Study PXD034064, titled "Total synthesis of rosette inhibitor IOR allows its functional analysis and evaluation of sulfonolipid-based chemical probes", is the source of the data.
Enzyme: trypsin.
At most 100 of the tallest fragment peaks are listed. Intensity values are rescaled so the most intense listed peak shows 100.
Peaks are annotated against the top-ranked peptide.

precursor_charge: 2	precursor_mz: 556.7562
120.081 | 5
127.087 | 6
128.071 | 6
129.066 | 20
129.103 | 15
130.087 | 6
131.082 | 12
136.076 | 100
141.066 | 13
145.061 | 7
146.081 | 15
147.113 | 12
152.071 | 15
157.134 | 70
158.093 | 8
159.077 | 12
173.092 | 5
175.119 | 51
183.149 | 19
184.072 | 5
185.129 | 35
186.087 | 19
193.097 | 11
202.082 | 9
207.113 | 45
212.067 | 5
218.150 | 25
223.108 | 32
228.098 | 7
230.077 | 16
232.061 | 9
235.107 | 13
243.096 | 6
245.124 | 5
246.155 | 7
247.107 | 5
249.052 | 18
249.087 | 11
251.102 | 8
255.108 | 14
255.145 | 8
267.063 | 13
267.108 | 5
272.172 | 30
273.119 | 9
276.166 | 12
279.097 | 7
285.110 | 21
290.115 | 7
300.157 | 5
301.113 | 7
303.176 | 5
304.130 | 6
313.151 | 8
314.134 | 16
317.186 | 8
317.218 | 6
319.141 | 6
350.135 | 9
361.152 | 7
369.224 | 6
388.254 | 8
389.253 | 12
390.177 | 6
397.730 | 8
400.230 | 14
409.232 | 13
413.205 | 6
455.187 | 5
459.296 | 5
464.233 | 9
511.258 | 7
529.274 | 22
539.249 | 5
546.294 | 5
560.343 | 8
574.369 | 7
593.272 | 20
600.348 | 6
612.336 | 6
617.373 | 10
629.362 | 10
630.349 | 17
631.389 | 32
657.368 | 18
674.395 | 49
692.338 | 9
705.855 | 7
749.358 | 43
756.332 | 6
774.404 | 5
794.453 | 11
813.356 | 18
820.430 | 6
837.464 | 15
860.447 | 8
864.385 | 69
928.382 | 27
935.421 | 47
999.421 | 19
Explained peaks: y1 (175.119), y2 (246.155), y4 (464.233), y5 (593.272), y6 (756.332), y7 (813.356), y8 (928.382), y9 (999.421), b2 (185.129), b3 (300.157), y1-NH3 (158.093), y4-CH4SO (400.230), y5-CH4SO (529.274), y6-CH4SO (692.338), y7-CH4SO (749.358), y8-CH4SO (864.385), y9-CH4SO (935.421), a2 (157.134), int. M(ox)AA (290.115), int. GYE (350.135), imm. Y (136.076)
Match: IADGYEM(ox)AAR (99%)
Mods: oxidation on M7 | Elemental formula: C46H73N13O17S | Intensity explained: 40% | Bond coverage: 8 of 9 | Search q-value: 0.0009 | Source protein: T-complex protein 1 subunit epsilon (PTSG_10217, F2UQN0) | Protein positions: 129-138 | Organism: Salpingoeca rosetta | Stretches of unproven order: M7-A8